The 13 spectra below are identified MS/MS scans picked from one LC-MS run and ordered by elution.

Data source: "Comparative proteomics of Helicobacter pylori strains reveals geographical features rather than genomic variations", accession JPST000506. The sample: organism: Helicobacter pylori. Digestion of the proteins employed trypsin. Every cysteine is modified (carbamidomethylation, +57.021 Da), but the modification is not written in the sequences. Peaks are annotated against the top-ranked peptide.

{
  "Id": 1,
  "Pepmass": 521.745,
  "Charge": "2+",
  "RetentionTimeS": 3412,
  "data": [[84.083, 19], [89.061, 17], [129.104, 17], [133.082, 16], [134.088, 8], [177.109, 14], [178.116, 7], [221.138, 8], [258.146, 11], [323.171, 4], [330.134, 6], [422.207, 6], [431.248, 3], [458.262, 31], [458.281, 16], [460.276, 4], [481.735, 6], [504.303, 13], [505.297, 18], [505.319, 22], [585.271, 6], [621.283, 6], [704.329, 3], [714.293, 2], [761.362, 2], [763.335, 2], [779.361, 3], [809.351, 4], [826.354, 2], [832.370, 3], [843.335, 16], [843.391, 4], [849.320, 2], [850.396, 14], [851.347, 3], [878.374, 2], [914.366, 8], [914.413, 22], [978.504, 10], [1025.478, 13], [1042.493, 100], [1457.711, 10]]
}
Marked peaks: 1042.49 prec+, 129.10 y(1)-H2O+, 850.40 y(7)-CH4SO+, 258.15 y(2)-NH3+, 621.28 b(5)+, 422.21 y(3)+, 585.27 y(4)+, 704.33 b(6)-CH4SO+, 779.36 y(6)-CH4SO+, 878.37 b(7)-H2O+
Putative peptide: KAEEYM(+15.99)QK (90%)

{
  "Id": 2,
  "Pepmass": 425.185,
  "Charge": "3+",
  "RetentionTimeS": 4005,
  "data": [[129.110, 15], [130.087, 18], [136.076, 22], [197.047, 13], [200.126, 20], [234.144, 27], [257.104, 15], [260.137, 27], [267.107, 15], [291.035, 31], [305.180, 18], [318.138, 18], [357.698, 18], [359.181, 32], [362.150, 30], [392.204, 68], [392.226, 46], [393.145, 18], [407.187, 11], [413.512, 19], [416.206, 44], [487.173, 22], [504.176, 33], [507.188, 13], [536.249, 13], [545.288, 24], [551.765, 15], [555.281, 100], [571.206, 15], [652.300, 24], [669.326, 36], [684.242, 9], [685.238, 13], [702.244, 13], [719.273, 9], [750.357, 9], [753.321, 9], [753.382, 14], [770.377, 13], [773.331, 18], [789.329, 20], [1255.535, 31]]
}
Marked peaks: 555.28 y(5)+, 669.33 y(6)+, 234.14 y(2)+, 652.30 y(6)-NH3+, 136.08 imm Y, 305.18 y(3)+, 130.09 y(1)-NH3+, 702.24 b(7)-NH3+, 770.38 y(7)+, 719.27 b(7)+
Putative peptide: GNM(+15.99)GQTNYSASK (90%)

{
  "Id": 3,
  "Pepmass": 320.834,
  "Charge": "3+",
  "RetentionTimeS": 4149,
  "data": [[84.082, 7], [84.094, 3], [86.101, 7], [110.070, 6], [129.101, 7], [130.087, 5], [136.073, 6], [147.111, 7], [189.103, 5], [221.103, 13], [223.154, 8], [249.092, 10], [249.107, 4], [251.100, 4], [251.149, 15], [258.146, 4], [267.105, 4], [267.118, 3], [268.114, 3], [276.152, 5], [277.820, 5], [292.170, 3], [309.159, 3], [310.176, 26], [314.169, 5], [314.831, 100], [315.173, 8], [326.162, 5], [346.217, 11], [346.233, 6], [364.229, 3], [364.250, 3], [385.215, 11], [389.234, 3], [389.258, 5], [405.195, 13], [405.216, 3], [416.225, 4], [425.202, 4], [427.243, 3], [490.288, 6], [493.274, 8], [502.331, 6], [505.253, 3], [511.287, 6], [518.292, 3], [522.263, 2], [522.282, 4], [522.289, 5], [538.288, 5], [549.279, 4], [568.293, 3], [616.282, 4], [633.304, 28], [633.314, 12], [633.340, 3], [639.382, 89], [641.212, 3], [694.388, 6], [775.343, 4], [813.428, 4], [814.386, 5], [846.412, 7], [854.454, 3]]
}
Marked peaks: 314.83 prec-H2O+++, 310.18 y(2)+, 405.20 b(3)-H2O+, 633.31 b(5)-H2O+, 385.22 int RID, 129.10 y(1)-H2O+, 147.11 y(1)+, 694.39 y(5)+, 110.07 imm H, 136.07 imm Y, 326.16 b(5)++, 130.09 y(1)-NH3+, 814.39 b(6)+, 277.82 y(6)+++, 538.29 y(4)+, 425.20 y(3)+, 416.23 y(6)++, 267.11 b(2)+, 813.43 y(6)-H2O+, 518.29 b(4)-H2O+
Putative peptide: EHRIDYK (99%)
Organism: Helicobacter pylori

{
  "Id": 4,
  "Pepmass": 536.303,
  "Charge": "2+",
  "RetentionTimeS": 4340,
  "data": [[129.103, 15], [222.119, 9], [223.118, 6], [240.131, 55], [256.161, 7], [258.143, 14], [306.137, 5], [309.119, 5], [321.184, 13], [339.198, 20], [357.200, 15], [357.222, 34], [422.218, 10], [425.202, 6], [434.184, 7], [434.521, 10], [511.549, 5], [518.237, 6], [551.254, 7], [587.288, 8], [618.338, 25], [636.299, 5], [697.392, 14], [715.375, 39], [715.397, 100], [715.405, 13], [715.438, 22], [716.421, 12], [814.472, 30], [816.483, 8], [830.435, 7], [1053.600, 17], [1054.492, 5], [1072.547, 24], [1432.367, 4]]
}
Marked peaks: 715.40 y(7)+, 240.13 b(2)-H2O+, 814.47 y(8)+, 618.34 y(6)+, 339.20 b(3)-H2O+, 129.10 y(1)-H2O+, 258.14 b(2)+, 697.39 y(7)-H2O+, 422.22 y(4)+
Putative peptide: EKVPPVSSTK (90%)

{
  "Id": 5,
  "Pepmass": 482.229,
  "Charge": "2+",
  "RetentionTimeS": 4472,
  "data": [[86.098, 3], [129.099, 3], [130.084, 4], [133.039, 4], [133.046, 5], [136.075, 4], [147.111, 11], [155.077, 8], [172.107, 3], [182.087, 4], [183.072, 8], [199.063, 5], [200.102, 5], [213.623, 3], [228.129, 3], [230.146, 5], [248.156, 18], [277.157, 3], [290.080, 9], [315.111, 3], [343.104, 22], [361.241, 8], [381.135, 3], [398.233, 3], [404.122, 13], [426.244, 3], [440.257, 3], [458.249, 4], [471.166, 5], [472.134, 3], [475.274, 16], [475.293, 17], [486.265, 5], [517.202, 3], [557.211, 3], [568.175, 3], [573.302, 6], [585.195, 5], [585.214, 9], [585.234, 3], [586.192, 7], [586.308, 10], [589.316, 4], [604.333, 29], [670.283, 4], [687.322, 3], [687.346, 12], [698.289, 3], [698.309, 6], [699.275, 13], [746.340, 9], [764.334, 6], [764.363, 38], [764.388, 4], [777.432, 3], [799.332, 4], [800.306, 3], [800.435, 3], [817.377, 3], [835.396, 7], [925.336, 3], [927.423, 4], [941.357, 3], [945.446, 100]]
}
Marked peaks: 764.36 y(6)+, 604.33 y(5)+, 343.10 b(3)-NH3+, 248.16 y(2)+, 475.29 y(4)+, 699.28 b(6)-NH3+, 404.12 int CEN, 147.11 y(1)+, 586.31 y(5)-H2O+, 746.34 y(6)-H2O+, 290.08 int CE, 585.21 b(5)-H2O+, 361.24 y(3)+, 835.40 y(7)+, 586.19 b(5)-NH3+, 230.15 y(2)-H2O+, 471.17 b(4)-H2O+, 200.10 b(2)+, 799.33 b(7)-H2O+, 130.08 y(1)-NH3+, 698.29 b(6)-H2O+, 172.11 a(2)+, 517.20 int CENL, 817.38 y(7)-H2O+, 86.10 imm L/I
Putative peptide: QACENLTK (99%)
Organism: Helicobacter pylori

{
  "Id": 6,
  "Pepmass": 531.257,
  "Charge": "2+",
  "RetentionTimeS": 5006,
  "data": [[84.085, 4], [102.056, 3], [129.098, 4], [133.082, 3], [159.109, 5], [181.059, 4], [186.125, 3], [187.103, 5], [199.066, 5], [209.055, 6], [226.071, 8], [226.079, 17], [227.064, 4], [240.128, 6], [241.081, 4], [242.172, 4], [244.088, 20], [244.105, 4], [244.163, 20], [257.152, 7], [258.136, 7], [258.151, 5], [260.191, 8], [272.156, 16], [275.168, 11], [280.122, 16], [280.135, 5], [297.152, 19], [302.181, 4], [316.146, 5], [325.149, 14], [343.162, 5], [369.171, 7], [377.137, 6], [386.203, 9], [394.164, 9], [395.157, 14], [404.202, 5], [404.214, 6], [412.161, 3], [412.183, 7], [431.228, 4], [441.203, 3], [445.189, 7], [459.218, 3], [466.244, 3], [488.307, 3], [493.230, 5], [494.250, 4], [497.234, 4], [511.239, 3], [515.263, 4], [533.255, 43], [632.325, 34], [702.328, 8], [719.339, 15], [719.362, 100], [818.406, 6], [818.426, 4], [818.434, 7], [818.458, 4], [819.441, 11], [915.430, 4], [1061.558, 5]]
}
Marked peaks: 719.36 y(6)+, 533.26 y(4)+, 632.33 y(5)+, 226.08 b(2)-H2O+, 325.15 b(3)-H2O+, 275.17 y(2)+, 386.20 y(3)-H2O+, 702.33 y(6)-NH3+, 412.18 b(4)-H2O+, 404.21 y(3)+, 343.16 b(3)+, 227.06 b(2)-NH3+, 818.43 y(7)+, 102.06 a(1)+
Putative peptide: ENVSVEEQK (99%)

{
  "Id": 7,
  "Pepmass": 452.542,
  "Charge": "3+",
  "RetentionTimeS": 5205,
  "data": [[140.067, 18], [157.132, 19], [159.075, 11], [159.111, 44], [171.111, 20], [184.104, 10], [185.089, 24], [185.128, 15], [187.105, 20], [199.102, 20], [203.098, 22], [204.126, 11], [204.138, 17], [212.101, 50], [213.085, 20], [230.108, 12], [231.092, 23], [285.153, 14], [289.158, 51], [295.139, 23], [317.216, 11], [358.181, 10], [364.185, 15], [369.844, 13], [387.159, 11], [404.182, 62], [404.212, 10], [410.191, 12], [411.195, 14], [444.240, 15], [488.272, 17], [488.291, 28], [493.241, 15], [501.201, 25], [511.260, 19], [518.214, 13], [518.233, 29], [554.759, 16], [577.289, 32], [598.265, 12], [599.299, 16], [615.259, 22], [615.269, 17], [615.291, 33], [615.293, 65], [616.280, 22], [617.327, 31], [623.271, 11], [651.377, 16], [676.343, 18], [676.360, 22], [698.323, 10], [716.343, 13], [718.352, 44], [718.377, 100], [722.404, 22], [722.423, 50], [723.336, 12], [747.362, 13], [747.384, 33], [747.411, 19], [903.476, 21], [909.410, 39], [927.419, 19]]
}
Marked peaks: 404.18 y(4)+, 289.16 y(3)+, 909.41 y(9)-H2O+, 615.29 y(6)+, 518.23 y(5)+, 501.20 y(5)-NH3+, 213.09 b(2)-H2O+, 927.42 y(9)+, 554.76 y(11)-NH3++, 411.20 b(4)-H2O+, 716.34 y(7)+, 723.34 b(7)-H2O+, 598.27 y(6)-NH3+, 623.27 b(6)-NH3+, 387.16 y(4)-NH3+, 698.32 y(7)-H2O+
Putative peptide: ETPTPNTPNDGGR (99%)

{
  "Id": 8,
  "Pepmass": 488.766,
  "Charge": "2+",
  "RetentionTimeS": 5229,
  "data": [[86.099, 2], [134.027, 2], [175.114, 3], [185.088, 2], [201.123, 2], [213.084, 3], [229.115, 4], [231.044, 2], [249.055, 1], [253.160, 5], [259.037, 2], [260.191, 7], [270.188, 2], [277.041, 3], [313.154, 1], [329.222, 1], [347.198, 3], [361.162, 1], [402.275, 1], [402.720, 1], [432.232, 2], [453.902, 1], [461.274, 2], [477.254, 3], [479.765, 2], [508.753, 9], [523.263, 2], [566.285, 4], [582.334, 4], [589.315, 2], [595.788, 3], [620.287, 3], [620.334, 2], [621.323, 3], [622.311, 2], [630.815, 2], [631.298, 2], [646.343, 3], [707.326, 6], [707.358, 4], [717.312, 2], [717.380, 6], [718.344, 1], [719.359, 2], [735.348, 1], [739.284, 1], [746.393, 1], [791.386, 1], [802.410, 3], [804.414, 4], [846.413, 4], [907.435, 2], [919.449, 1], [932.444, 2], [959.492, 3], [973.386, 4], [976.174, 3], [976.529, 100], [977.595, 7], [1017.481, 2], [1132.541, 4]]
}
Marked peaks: 976.53 prec+, 846.41 y(7)-NH3+, 707.36 y(6)+, 582.33 b(5)+, 802.41 b(7)+, 86.10 imm L/I, 270.19 b(2)+, 523.26 y(4)+, 432.23 y(7)++, 479.77 prec-H2O++
Putative peptide: LRSPQYGR (90%)
Organism: Helicobacter pylori

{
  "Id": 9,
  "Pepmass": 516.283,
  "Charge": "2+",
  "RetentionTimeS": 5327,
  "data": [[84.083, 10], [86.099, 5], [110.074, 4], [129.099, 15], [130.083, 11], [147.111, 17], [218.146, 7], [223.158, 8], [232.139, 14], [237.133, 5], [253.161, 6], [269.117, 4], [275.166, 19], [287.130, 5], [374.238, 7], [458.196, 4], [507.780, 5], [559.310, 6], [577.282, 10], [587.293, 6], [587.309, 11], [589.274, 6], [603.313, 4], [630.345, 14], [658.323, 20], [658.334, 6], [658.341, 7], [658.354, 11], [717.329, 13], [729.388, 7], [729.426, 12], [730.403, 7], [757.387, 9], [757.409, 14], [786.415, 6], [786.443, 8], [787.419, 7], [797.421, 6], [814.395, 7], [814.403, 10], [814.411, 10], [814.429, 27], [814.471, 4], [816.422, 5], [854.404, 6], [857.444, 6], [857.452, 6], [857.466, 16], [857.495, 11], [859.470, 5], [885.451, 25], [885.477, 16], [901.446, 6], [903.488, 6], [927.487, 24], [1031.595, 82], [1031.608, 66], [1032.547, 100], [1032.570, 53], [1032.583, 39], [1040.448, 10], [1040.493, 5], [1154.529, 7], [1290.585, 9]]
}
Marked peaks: 814.43 b(8)+, 885.45 b(9)+, 275.17 y(3)+, 147.11 y(1)+, 857.47 a(9)+, 757.41 b(7)+, 130.08 y(1)-NH3+, 374.24 y(4)+, 218.15 y(2)+, 587.29 b(5)+, 901.45 y(9)-NH3+, 253.16 b(2)-NH3+, 658.33 b(6)+, 86.10 imm L/I, 507.78 prec-NH3++
Putative peptide: IREGMAVGAK (99%)
Organism: Helicobacter pylori

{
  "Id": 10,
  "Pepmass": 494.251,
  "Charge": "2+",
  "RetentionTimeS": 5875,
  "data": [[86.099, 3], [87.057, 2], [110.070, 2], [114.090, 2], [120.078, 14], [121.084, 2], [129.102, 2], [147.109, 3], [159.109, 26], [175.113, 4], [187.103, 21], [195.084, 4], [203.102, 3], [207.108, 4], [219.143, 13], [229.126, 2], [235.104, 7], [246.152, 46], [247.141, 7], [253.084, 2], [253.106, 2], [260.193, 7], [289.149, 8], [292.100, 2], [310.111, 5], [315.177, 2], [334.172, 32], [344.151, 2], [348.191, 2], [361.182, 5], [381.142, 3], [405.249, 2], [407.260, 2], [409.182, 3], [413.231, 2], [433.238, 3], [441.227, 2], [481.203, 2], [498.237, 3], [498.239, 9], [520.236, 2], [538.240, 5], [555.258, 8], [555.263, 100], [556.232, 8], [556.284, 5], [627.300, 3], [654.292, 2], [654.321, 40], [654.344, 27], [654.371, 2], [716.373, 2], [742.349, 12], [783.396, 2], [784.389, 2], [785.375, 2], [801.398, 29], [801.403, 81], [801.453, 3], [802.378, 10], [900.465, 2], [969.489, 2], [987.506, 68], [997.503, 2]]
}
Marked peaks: 555.26 y(5)+, 801.40 y(7)+, 246.15 y(2)+, 654.32 y(6)+, 334.17 b(3)+, 159.11 a(2)+, 187.10 b(2)+, 120.08 imm F, 742.35 b(7)+, 498.24 y(4)+, 247.14 int VF, 361.18 y(3)+, 538.24 y(5)-NH3+, 310.11 int GHD, 409.18 int VGHD, 433.24 b(4)+, 405.25 a(4)+, 900.47 y(8)+, 784.39 y(7)-NH3+, 344.15 y(3)-NH3+, 229.13 y(2)-NH3+, 783.40 y(7)-H2O+, 110.07 imm H, 481.20 y(4)-NH3+
Putative peptide: SVFVGHDAR (99%)

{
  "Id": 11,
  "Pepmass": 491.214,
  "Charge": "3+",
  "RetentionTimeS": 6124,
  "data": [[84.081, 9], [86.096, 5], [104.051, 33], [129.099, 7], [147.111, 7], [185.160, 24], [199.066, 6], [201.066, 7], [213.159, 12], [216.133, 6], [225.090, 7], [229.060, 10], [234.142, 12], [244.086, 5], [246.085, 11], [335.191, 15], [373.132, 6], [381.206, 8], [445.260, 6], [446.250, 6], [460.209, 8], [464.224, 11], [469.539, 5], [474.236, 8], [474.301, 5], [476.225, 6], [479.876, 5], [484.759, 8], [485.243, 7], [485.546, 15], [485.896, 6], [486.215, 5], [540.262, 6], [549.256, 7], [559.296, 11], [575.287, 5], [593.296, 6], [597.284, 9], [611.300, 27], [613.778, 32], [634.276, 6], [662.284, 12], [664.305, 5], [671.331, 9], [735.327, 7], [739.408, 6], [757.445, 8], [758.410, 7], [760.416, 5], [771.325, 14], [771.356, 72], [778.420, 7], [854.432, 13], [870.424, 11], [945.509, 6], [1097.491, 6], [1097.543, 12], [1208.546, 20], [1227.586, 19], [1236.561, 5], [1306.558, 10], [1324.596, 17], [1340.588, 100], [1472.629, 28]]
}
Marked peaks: 1340.59 y(11)+, 104.05 imm M, 613.78 y(10)++, 611.30 y(5)+, 1208.55 y(10)-H2O+, 485.55 prec-NH3+++, 335.19 y(3)+, 854.43 y(7)+, 662.28 y(11)-NH3++, 234.14 y(2)+, 246.09 b(2)+, 464.22 y(4)+, 229.06 b(2)-NH3+, 84.08 imm K-NH3, 147.11 y(1)+, 549.26 y(9)++, 216.13 y(2)-H2O+, 1097.49 y(9)+, 373.13 int NEE, 476.23 y(8)-NH3++, 593.30 y(5)-H2O+, 739.41 y(6)+, 540.26 y(9)-H2O++
Putative peptide: MNEENDKFETSK (99%)

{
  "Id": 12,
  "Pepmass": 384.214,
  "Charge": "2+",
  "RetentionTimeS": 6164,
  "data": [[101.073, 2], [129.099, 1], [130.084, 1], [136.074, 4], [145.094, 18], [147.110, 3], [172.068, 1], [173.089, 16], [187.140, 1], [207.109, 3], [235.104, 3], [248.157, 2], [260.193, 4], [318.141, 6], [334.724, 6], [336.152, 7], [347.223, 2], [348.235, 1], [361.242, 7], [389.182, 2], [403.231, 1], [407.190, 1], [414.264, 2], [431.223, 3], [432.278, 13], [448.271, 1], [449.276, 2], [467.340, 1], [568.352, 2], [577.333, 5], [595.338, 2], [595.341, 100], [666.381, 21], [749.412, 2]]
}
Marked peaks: 595.34 y(5)+, 666.38 y(6)+, 145.09 a(2)+, 173.09 b(2)+, 432.28 y(4)+, 336.15 b(3)+, 361.24 y(3)+, 318.14 b(3)-H2O+, 577.33 y(5)-H2O+, 260.19 y(2)+, 136.07 imm Y, 235.10 int AY, 147.11 y(1)+, 414.26 y(4)-H2O+, 389.18 b(4)-H2O+, 407.19 b(4)+, 130.08 y(1)-NH3+
Putative peptide: TAYATIK (99%)
Organism: Helicobacter pylori

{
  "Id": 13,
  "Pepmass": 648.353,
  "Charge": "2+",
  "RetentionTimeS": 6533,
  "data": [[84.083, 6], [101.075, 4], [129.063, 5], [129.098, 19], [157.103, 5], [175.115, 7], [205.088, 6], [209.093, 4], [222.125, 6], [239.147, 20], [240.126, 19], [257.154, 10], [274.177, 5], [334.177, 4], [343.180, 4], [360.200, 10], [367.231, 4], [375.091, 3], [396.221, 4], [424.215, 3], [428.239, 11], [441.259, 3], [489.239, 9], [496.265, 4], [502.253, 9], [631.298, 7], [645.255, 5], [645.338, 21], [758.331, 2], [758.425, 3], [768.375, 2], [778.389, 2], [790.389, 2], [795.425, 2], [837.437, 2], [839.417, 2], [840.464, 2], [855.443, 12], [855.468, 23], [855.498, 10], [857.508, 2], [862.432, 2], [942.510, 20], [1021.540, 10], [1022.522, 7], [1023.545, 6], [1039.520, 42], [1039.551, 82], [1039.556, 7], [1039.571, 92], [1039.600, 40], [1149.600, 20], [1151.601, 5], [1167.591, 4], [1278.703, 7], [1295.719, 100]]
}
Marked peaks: 1039.55 y(10)+, 855.47 y(8)+, 645.34 y(6)+, 1149.60 y(11)-H2O+, 239.15 b(2)-H2O+, 942.51 y(9)+, 428.24 y(8)++, 360.20 y(3)+, 1021.54 y(10)-H2O+, 489.24 y(4)+, 1022.52 y(10)-NH3+, 1167.59 y(11)+, 424.22 b(4)-NH3+, 758.43 y(7)+
Putative peptide: KQPSPIGVEANR (99%)